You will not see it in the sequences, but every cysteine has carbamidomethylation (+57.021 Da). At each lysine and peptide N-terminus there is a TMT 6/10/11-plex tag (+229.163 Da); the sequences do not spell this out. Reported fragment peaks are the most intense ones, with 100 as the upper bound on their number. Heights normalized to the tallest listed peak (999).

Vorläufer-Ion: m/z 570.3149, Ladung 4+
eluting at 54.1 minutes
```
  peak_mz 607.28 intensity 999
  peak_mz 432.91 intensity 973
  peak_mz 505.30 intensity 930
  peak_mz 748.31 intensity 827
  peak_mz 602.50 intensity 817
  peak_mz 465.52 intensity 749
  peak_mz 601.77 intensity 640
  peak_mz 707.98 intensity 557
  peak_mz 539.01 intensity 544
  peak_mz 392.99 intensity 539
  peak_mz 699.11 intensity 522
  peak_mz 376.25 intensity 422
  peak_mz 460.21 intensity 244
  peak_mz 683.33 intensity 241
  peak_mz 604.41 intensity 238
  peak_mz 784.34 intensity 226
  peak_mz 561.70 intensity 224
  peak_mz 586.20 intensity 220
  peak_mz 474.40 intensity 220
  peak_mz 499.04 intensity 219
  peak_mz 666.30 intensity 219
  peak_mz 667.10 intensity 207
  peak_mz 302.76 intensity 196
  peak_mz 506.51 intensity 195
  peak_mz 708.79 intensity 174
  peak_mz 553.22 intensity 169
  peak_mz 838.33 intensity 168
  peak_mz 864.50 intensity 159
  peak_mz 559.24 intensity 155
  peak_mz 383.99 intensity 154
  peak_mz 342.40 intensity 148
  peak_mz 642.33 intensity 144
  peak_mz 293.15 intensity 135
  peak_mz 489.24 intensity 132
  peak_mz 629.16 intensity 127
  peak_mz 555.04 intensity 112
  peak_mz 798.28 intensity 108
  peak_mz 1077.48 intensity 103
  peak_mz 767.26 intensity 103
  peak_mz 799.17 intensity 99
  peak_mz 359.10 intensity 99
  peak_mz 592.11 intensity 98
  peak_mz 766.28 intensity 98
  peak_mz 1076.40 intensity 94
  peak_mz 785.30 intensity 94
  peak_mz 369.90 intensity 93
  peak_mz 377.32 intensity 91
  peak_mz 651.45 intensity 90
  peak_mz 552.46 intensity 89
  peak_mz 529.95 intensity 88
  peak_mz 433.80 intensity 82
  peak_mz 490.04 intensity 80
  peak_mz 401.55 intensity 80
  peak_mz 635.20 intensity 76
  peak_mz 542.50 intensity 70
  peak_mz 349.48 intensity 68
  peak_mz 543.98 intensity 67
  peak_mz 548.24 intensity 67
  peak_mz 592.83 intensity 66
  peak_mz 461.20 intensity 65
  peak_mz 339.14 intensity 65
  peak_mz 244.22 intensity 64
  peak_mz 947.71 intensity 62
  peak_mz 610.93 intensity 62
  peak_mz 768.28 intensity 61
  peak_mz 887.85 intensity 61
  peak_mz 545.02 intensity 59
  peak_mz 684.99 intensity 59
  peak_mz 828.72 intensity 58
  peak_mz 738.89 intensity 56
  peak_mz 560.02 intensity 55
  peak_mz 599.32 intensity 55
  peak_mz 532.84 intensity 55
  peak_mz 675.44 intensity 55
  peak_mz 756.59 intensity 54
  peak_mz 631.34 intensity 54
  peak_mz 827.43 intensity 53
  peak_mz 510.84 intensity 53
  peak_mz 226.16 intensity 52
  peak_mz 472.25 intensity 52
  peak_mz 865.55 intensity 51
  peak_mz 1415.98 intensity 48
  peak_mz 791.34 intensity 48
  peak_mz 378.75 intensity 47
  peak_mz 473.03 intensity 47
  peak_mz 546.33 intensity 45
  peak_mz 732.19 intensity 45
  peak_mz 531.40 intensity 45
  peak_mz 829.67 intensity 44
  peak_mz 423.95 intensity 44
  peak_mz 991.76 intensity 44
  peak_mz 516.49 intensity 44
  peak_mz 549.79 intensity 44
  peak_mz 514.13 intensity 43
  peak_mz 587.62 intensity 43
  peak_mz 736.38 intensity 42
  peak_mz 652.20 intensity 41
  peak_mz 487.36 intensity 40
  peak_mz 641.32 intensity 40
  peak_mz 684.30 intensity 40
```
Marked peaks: 302.76 (y3(2+)), 359.10 (b1), 376.25 (y1), 377.32 (y1 13C), 392.99 (b5(2+)), 432.91 (y5(2+)), 474.40 (b6(2+)), 487.36 (y2-H2O), 489.24 (y6(2+)), 505.30 (y2), 529.95 (b7-H2O(2+)), 539.01 (b7(2+)), 553.22 (b3-NH3 or y7(2+)), 592.83 (y8-H2O(2+)), 601.77 (y8(2+)), 604.41 (y3), 642.33 (b9-H2O(2+)), 651.45 (b9(2+)), 666.30 (y9(2+) or b4-NH3), 683.33 (b4), 684.30 (b4 13C), 699.11 (b10-H2O(2+)), 707.98 (b10(2+)), 738.89 (y10-H2O(2+)), 748.31 (y10(2+)), 784.34 (b5), 785.30 (b5 13C), 798.28 (y11(2+)), 838.33 (b12(2+)), 864.50 (y5), 865.55 (y5 13C), 1076.40 (b7)
Candidates:
* EPNLTYEPQLPYVEK (99%)
Modified residues: only the fixed ones
Precursor mass error: +0.3 ppm
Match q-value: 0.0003
Source protein: Tight junction protein 1 (TJP1, Q07157)
Position in protein: 1034-1048
Order not shown by the fragments: P2-L4, P8-Q9, P11-Y12

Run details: The sample under study is from Homo sapiens. Sample details: material: cells (streptavidin-enriched proximity-labeled proteins); genotype: doxycycline-inducible AT1R-APEX overexpression; extract: biotin-streptavidin enrichment; method: TMT multiplexed labeling, Orbitrap. Digestion protease: trypsin. Method used for fragmentation: CID. Fragments were measured at unit resolution, so match them within 0.5 m/z.